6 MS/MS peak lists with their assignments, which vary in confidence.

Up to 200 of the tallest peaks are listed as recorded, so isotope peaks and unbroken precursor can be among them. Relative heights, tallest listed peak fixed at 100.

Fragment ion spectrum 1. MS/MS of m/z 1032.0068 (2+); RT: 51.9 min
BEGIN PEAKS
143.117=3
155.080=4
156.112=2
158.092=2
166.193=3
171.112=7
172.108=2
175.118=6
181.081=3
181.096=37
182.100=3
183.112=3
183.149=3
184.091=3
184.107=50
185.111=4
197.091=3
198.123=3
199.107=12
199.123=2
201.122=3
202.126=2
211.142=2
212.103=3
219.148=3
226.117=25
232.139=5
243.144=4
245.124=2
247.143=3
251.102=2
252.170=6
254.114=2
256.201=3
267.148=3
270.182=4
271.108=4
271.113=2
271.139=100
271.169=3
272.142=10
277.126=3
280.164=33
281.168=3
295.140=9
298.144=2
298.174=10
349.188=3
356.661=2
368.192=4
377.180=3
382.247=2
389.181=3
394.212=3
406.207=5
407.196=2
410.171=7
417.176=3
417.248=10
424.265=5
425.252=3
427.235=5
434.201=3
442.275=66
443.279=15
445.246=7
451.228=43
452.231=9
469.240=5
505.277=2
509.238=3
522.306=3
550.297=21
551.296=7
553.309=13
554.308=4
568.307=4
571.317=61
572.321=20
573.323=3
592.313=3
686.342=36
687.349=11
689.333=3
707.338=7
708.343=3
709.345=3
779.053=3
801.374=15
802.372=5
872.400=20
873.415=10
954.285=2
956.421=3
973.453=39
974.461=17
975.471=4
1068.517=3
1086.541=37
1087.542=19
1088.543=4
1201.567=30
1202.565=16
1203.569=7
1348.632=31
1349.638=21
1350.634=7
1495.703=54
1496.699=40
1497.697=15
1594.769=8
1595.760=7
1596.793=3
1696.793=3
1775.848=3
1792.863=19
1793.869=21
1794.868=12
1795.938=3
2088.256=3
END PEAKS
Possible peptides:
- (+57.02)-VNPTVFFDITADDEPLGR - moderate, 75%
Neutral mass: 2061.999 Da
Fragment annotation:
ion	m/z
internal LG-CO	143.12
y1-NH3	158.09
internal LG	171.11
y1	175.12
internal PT-H2O	181.10
internal PT-H2O 13C	182.10
internal TV-H2O	183.11
internal PL-CO	183.15
internal NP-CO	184.11
internal NP-CO 13C	185.11
internal PT	199.11
internal TV	201.12
internal PL	211.14
internal NP	212.10
internal VF-CO	219.15
y2	232.14
a2	243.14
internal VF	247.14
b2-NH3	254.11
internal FF-CO	267.15
b2	271.14
b2 13C	272.14
internal PTV-H2O	280.16
internal PTV-H2O 13C	281.17
internal FF	295.14
internal PTV	298.17
b3	368.19
internal VFF	394.21
internal FFD	410.17
y4-H2O	424.27
y4-NH3	425.25
y4	442.28
y4 13C	443.28
internal PTVF	445.25
b4-H2O	451.23
b4-H2O 13C	452.23
b4	469.24
internal VFFD	509.24
b5-H2O	550.30
b5-H2O 13C	551.30
y5-H2O	553.31
y5-H2O 13C	554.31
b5	568.31
y5	571.32
y5 13C	572.32
y5 13C2	573.32
internal PTVFF	592.31
y6	686.34
y6 13C	687.35
internal PTVFFD	707.34
internal PTVFFD 13C	708.34
y7	801.37
y7 13C	802.37
y8	872.40
y9-NH3	956.42
y9	973.45
y9 13C	974.46
y9 13C2	975.47
y10-H2O	1068.52
y10	1086.54
y10 13C	1087.54
y10 13C2	1088.54
y11	1201.57
y11 13C	1202.57
y11 13C2	1203.57
y12	1348.63
y12 13C	1349.64
y12 13C2	1350.63
y13	1495.70
y13 13C	1496.70
y13 13C2	1497.70
y14	1594.77
y14 13C	1595.76
y16-NH3	1775.85
y16	1792.86
y16 13C	1793.87
y16 13C2	1794.87

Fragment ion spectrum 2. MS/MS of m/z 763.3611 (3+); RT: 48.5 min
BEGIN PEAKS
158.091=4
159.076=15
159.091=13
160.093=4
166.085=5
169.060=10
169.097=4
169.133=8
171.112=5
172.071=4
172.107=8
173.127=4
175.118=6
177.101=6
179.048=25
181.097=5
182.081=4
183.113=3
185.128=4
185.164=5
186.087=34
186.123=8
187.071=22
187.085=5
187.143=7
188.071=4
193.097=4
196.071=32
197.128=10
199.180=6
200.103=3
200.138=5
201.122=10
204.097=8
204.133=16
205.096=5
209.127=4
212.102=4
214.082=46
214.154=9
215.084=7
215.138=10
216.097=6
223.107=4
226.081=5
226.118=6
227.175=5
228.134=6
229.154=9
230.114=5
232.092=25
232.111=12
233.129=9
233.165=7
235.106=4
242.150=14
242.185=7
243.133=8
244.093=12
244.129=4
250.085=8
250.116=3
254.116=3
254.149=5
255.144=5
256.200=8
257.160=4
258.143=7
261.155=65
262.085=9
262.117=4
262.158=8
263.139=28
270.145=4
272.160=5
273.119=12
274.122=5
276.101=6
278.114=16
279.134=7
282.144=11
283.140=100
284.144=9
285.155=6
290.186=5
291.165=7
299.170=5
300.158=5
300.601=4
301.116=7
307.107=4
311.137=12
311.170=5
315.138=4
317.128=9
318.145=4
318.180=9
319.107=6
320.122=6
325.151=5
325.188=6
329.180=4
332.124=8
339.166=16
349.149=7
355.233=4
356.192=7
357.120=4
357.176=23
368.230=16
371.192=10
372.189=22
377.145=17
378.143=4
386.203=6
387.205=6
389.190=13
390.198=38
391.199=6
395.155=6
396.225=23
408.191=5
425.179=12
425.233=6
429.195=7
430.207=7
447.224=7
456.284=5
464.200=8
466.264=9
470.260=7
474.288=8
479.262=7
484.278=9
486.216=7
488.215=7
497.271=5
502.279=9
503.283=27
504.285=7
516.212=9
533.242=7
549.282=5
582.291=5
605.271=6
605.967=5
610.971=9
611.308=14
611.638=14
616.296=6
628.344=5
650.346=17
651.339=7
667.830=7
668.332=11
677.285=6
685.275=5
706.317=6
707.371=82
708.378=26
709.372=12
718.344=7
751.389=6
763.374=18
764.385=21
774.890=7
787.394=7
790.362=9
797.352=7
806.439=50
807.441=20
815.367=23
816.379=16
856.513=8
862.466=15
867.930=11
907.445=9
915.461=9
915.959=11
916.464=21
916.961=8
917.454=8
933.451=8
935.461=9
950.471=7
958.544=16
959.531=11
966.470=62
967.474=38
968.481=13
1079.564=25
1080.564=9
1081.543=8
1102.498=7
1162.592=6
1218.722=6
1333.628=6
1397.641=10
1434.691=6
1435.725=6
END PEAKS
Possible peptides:
- (+57.02)-SSYPGQITGNM(+15.99)IC(+57.02)VGFLEGGK - low, 45%
- (+57.02)-SSYP(+15.99)GQITGNMIC(+57.02)VGFLEGGK - very low, 30%
Positional isomers that this scan does not fully resolve.
Neutral mass: 2287.061 Da
Fragment annotation under the best match:
ion	m/z
y2-H2O	186.12
a2	204.10
y2	204.13
b2-H2O	214.08
b2-H2O 13C	215.08
internal EGG-H2O	226.08
b2	232.09
internal EGG	244.09
y3-NH3	244.13
internal ITG-H2O	254.15
y3	261.16
y3 13C	262.16
internal ITG	272.16
internal TGN	273.12
internal TGN 13C	274.12
internal LEG-H2O	282.14
internal PGQ	283.14
internal PGQ 13C	284.14
internal GQI	299.17
internal LEG	300.16
internal C(+57.02)VG	317.13
internal YPG	318.15
internal GFL	318.18
internal GNM(+15.99)	319.11
internal LEGG	357.18
y4-H2O	372.19
b3-H2O	377.15
internal ITGN	386.20
y4	390.20
y4 13C	391.20
b3	395.16
internal PGQI	396.23
internal GFLE	447.22
internal PGQIT	497.27
y5	503.28
y5 13C	504.29
y6	650.35
b6	677.29
y7	707.37
y7 13C	708.38
b7	790.36
y8	806.44
y8 13C	807.44
y9	966.47
y9 13C	967.47
y9 13C2	968.48
y10	1079.56
y10 13C	1080.56
y11-CH4SO	1162.59
y13	1397.64

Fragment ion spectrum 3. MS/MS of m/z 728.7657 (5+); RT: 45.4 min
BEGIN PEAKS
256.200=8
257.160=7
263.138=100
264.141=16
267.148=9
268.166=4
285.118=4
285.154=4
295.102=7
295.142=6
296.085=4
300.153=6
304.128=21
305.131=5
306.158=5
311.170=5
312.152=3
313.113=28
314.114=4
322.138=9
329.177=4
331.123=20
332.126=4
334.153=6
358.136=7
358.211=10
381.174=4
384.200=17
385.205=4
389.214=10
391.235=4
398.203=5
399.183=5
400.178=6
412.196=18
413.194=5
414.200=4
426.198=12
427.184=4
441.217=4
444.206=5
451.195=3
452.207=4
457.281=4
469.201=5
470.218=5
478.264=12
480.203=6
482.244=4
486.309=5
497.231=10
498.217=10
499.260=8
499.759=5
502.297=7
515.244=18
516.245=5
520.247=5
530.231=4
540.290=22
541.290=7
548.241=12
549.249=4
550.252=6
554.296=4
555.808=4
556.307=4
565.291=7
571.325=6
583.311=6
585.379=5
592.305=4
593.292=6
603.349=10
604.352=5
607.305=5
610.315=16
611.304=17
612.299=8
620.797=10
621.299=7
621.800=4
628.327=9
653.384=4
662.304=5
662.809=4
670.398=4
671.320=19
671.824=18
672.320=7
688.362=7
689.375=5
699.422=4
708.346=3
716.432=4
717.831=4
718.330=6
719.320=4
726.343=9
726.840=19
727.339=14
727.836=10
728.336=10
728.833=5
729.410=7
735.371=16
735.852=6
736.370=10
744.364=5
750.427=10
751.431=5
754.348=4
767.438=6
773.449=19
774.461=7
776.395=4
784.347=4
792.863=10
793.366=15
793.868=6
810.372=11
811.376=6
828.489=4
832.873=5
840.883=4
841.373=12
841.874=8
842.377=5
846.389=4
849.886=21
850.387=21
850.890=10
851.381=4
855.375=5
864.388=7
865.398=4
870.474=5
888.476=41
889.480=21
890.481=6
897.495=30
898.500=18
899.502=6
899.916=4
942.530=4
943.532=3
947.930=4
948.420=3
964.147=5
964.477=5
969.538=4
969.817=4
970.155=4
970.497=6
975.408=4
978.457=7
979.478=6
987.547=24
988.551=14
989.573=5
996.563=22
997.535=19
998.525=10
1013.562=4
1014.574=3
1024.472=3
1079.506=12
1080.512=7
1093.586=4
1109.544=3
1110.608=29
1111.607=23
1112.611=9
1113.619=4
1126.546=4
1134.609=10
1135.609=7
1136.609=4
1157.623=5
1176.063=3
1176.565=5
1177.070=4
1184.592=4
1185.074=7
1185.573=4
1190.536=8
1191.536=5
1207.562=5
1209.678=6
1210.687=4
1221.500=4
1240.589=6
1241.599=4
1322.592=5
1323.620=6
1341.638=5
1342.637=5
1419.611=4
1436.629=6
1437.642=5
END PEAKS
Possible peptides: unknown
Neutral mass: 3638.792 Da

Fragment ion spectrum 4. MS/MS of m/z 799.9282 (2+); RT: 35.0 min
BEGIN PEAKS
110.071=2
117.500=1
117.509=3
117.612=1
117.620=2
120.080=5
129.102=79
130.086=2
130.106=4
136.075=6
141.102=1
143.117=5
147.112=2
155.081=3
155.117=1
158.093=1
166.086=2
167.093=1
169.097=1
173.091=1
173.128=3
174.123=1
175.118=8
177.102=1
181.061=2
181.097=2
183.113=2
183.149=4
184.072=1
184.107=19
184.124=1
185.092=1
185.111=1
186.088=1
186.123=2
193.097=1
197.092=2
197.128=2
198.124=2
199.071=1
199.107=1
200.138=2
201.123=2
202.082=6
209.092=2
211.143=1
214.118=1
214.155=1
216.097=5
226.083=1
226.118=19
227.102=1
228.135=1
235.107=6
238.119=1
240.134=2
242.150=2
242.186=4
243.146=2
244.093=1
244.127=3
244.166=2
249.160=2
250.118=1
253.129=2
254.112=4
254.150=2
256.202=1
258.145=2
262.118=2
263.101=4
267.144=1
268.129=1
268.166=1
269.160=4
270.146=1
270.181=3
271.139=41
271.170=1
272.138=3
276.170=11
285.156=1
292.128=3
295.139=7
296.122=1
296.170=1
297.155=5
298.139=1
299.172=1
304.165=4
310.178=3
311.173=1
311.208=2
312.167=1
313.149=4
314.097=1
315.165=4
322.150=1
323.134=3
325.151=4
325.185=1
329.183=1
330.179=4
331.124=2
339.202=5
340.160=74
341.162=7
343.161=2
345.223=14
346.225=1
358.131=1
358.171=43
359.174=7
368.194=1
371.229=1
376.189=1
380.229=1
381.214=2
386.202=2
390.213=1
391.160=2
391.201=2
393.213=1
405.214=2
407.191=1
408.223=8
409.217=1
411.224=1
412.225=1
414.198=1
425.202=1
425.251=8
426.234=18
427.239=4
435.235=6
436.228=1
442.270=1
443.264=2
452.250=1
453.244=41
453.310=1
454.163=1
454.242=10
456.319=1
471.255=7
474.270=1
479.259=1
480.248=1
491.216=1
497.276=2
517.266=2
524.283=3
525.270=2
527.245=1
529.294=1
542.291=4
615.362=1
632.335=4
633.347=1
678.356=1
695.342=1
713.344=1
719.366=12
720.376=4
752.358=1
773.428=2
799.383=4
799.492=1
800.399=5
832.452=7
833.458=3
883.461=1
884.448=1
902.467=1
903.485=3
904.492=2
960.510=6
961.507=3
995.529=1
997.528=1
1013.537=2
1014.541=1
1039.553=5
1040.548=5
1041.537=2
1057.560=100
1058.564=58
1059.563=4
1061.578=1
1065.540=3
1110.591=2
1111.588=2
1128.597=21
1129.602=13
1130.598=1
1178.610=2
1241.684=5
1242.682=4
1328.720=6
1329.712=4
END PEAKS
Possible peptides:
- (+57.02)-VNSLAPGAISGTEGLR - moderate, 70%
Neutral mass: 1597.842 Da
Fragment annotation:
ion	m/z
a1	129.10
a1 13C	130.11
internal AP-CO	141.10
internal PG	155.08
y1-NH3	158.09
internal AP	169.10
internal SL-CO	173.13
y1	175.12
internal SL-H2O	183.11
internal NS-H2O	184.07
internal SL	201.12
internal NS	202.08
internal APG	226.12
internal ISG-H2O	240.13
internal GAI	242.15
a2	243.15
b2-H2O	253.13
b2-NH3	254.11
internal ISG	258.15
b2	271.14
internal APGA	297.16
internal NSL	315.17
internal GAIS	329.18
a3	330.18
internal LAPG	339.20
b3-H2O	340.16
b3-H2O 13C	341.16
y3	345.22
y3 13C	346.23
b3	358.17
b3 13C	359.17
internal NSLA	386.20
internal PGAIS	426.23
internal PGAIS 13C	427.24
a4	443.26
y9^2+	452.25
b4-H2O	453.24
b4	471.26
y4	474.27
b5-H2O	524.28
b5-NH3	525.27
b5	542.29
y6	632.34
b7-H2O	678.36
y7	719.37
y7 13C	720.38
y8	832.45
y8 13C	833.46
y9	903.49
y9 13C	904.49
y10	960.51
y10 13C	961.51
y11-H2O	1039.55
y11-H2O 13C	1040.55
y11	1057.56
y11 13C	1058.56
y11 13C2	1059.56
y12-H2O	1110.59
y12-H2O 13C	1111.59
y12	1128.60
y12 13C	1129.60
y12 13C2	1130.60
y13	1241.68
y13 13C	1242.68
y14	1328.72
y14 13C	1329.71

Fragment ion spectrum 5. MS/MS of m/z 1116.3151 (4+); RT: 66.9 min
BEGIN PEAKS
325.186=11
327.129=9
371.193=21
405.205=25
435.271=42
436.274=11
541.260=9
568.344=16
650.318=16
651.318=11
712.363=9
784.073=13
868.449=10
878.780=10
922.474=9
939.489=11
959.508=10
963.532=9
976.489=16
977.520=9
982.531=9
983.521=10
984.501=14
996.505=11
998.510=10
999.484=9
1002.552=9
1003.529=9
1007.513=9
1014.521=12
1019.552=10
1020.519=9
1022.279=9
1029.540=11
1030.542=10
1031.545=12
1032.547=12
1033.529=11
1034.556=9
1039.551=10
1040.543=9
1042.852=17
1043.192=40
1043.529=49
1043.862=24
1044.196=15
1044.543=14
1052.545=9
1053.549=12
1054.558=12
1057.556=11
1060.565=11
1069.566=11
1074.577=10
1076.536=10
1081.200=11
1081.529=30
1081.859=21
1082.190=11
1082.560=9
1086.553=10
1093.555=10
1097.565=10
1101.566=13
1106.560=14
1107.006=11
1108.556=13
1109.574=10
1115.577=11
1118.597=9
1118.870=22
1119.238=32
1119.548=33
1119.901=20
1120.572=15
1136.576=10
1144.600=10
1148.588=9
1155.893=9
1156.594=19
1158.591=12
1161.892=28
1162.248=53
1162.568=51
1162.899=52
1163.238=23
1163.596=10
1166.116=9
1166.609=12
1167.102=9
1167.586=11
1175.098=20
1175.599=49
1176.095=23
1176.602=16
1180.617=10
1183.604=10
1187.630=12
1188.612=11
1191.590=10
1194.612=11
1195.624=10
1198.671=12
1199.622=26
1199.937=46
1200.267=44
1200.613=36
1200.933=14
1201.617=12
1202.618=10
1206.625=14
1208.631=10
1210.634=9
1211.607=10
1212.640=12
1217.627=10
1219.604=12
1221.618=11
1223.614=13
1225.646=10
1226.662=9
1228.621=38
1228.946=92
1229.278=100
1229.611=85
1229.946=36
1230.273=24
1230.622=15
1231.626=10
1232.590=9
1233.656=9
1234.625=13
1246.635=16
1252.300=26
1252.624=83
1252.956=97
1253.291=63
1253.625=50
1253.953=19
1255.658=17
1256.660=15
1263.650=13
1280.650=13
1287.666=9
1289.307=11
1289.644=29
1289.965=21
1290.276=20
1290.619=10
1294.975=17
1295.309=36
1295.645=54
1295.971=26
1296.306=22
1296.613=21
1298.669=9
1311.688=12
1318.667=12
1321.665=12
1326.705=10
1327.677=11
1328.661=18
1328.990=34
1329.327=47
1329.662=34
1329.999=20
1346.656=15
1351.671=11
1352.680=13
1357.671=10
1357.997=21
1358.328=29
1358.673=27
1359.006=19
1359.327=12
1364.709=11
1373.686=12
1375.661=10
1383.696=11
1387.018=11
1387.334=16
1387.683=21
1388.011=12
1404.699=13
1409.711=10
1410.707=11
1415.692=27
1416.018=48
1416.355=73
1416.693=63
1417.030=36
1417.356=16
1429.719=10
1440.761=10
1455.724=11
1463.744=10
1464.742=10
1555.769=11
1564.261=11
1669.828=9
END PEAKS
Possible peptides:
- TLSSSTQASIEIDSLYEGIDFYTSITRARFEELNADLFR as its M+3 isotope - low, 55%
Neutral mass: 4461.231 Da (M+3 peak)
Fragment annotation:
ion	m/z
b4-H2O	371.19
y3	435.27
y3 13C	436.27
y22^3+	878.78
y8-H2O	959.51
b10	976.49
y8	977.52
y26^3+	1042.85
y26^3+ 13C	1043.19
y26^3+ 13C2	1043.53
y26^3+ 13C3	1043.86
y27^3+	1081.20
y27^3+ 13C	1081.53
y27^3+ 13C2	1081.86
y27^3+ 13C3	1082.19
y18^2+	1101.57
y9	1106.56
y28^3+	1118.87
y29^3+	1161.89
y19-H2O^2+	1166.12
y19-H2O^2+ 13C	1166.61
y19-H2O^2+ 13C2	1167.10
y19^2+	1175.10
y19^2+ 13C	1175.60
y19^2+ 13C2	1176.10
y19^2+ 13C3	1176.60
y30^3+	1199.62
y20-H2O^2+	1223.61
y31^3+	1228.62
y31^3+ 13C	1228.95
y31^3+ 13C2	1229.28
y31^3+ 13C3	1229.61
y32^3+	1252.30
y32^3+ 13C	1252.62
y32^3+ 13C2	1252.96
y32^3+ 13C3	1253.29
y21-NH3^2+	1280.65
y33^3+	1294.98
y33^3+ 13C	1295.31
y33^3+ 13C2	1295.65
y33^3+ 13C3	1295.97
y34^3+	1328.66
y34^3+ 13C	1328.99
y34^3+ 13C2	1329.33
y34^3+ 13C3	1329.66
y35^3+	1357.67
y35^3+ 13C	1358.00
y35^3+ 13C2	1358.33
y35^3+ 13C3	1358.67
y23-NH3^2+	1373.69
y11	1409.71
y11 13C	1410.71
y37^3+	1415.69
y37^3+ 13C	1416.02
y37^3+ 13C2	1416.36
y37^3+ 13C3	1416.69
y24^2+	1463.74

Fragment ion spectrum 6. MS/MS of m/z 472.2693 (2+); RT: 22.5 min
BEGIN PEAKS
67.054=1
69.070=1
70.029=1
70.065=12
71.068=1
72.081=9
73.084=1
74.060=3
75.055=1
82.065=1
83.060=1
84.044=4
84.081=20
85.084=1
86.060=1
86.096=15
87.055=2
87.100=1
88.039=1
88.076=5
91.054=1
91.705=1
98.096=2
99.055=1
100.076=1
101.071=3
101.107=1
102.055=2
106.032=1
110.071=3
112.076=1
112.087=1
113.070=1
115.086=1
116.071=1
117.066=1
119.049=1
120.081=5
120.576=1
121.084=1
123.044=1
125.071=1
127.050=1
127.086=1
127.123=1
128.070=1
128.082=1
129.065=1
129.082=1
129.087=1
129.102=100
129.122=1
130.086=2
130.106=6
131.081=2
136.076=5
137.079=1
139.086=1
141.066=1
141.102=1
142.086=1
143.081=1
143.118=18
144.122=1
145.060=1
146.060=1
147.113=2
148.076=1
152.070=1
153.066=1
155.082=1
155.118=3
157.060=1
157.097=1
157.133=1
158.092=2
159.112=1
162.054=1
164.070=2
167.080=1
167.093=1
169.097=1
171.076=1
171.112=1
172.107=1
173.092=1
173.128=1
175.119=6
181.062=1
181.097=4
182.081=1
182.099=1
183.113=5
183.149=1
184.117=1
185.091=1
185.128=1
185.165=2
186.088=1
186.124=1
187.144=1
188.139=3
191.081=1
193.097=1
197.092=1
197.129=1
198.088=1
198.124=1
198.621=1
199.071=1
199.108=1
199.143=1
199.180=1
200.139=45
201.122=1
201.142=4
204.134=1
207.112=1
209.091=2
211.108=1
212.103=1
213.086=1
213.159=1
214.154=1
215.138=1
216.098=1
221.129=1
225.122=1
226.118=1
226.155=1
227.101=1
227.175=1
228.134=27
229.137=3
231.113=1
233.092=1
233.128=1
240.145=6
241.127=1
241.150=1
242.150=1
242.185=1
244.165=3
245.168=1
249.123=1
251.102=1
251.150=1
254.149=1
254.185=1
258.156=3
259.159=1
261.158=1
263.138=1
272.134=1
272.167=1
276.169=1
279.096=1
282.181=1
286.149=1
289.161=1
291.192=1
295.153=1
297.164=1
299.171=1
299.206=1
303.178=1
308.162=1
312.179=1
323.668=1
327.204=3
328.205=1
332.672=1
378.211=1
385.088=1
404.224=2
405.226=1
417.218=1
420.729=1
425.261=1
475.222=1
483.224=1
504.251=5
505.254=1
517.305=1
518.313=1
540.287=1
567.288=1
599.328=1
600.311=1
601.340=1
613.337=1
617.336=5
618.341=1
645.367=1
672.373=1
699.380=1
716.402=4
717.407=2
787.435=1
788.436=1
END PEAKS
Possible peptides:
- (+57.02)-VAVLSQNR - high, 90%
Neutral mass: 942.524 Da
Stretches of unproven order: none
Fragment annotation:
ion	m/z
immonium V	72.08
immonium V 13C	73.08
immonium Q-NH3	84.04
immonium L/I	86.10
immonium N	87.06
immonium L/I 13C	87.10
immonium Q	101.07
immonium R-NH3	112.09
a1	129.10
a1 13C	130.11
internal AV-CO	143.12
internal AV-CO 13C	144.12
b1	157.10
y1-NH3	158.09
internal AV	171.11
internal LS-CO	173.13
y1	175.12
internal LS-H2O	183.11
internal LS-H2O 13C	184.12
internal VL-CO	185.17
internal SQ-H2O	198.09
a2	200.14
internal LS	201.12
a2 13C	201.14
internal VL	213.16
internal SQ	216.10
b2	228.13
b2 13C	229.14
y2-NH3	272.13
y2	289.16
a3	299.21
b3	327.20
b3 13C	328.21
y3	417.22
y4	504.25
y4 13C	505.25
y5-H2O	599.33
y5-NH3	600.31
y5	617.34
y5 13C	618.34
y6-NH3	699.38
y6	716.40
y6 13C	717.41
y7	787.44
y7 13C	788.44

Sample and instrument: Digestion enzyme: trypsin. The data were collected using HCD fragmentation.